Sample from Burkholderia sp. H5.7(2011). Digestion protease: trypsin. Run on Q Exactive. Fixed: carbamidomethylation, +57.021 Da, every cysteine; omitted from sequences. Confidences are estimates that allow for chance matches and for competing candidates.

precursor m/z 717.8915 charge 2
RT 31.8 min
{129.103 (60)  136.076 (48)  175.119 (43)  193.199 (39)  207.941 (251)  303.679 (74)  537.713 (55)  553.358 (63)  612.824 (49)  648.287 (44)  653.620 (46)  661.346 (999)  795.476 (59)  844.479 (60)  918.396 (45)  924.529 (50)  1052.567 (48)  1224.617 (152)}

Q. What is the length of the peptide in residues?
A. Number of residues: 12.

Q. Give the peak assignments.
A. y1 = 175.119 | y4 = 553.358 | y6 = 795.476 | y7 = 924.529 | y8 = 1052.567 | y10 = 1224.617 | y10 2+ = 612.824 | y11 2+ = 661.346

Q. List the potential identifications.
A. IPGDQEIEHKIR (very high, 99%)

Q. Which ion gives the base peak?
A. The peak at m/z 661.346 is assigned to y11 2+, which represents the last 11 residues (PGDQEIEHKIR), charge 2+.